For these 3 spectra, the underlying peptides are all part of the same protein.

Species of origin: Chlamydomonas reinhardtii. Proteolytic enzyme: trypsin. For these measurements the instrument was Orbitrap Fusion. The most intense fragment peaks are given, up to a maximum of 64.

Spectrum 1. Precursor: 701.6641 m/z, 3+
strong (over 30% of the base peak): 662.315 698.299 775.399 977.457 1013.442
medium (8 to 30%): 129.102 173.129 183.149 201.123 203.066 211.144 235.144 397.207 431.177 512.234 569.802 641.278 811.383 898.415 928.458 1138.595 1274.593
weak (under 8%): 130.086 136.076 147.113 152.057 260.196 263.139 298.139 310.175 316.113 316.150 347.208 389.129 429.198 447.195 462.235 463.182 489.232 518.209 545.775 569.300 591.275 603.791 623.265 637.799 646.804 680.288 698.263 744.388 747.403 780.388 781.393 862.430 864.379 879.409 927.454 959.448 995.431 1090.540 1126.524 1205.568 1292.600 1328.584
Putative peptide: KAFDEAISDLDSLGEDSYK, confident
Fragment assignments:
129.102,y1-18
130.086,y1-17
136.076,Imm-Y
147.113,y1
173.129,internal-IS-28
201.123,internal-IS
203.066,internal-SD
298.139,internal-ISD-18
310.175,y2
316.113,internal-DEA
316.150,internal-ISD
347.208,b3
389.129,internal-GEDS
397.207,y3
429.198,internal-DEAI
431.177,internal-SDLD
462.235,b4
463.182,internal-AFDE
489.232,b9(2+)
512.234,y4
545.775,b10(2+)
591.275,b5
623.265,y5-18
637.799,b12-18(2+)
641.278,y5
646.804,b12(2+)
662.315,b6
680.288,y6-18
698.299,y6
747.403,a7
775.399,b7
811.383,y7
862.430,b8
898.415,y8
959.448,b9-18
977.457,b9
995.431,y9-18
1013.442,y9
1090.540,b10
1126.524,y10
1205.568,b11
1274.593,b12-18
1292.600,b12
1328.584,y12

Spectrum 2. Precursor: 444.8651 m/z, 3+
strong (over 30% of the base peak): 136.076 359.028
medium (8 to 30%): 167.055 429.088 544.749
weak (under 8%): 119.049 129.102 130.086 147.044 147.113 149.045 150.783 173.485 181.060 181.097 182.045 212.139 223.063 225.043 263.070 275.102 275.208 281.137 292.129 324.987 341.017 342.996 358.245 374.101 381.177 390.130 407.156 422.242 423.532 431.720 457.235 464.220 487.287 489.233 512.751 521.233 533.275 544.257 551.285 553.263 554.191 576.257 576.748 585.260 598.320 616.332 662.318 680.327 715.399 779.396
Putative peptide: YQDM[Oxidation]VEEM[Oxidation]KK, confident
Fragment assignments:
129.102,y1-18
130.086,y1-17
136.076,Imm-Y
147.113,y1
275.102,b2-17
275.208,y2
292.129,b2
358.245,y3-64
390.130,b3-17
407.156,b3
422.242,y3
423.532,parent-64(3+)
487.287,y4-64
489.233,y8-64(2+)
521.233,y8(2+)
533.275,y4-18
551.285,y4
553.263,y9-64(2+)
554.191,b4
576.257,y9-18(2+)
576.748,y9-17(2+)
585.260,y9(2+)
616.332,y5-64
662.318,y5-18
680.327,y5
715.399,y6-64
779.396,y6

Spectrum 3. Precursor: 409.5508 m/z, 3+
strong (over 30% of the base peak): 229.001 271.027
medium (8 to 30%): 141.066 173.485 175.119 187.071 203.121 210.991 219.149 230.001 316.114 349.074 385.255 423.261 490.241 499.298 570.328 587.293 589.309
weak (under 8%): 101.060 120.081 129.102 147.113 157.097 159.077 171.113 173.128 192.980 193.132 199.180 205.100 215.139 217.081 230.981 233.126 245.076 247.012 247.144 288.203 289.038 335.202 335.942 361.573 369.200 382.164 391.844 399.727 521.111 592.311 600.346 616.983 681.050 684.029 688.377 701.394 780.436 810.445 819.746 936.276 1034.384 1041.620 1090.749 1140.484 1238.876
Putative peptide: ADELPTTNPIR, confident
Fragment assignments:
159.077,a2
175.119,y1
187.071,b2
193.132,y3(2+)
288.203,y2
316.114,b3
385.255,y3
399.727,y7(2+)
499.298,y4
600.346,y5
701.394,y6
780.436,y7-18

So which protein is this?
14-3-3-like protein (erb14, Q7X7A7).

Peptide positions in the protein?
YQDMVEEMKK (23-32), ADELPTTNPIR (164-174), KAFDEAISDLDSLGEDSYK (201-219).

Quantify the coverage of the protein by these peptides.
40 of its 247 residues (16%).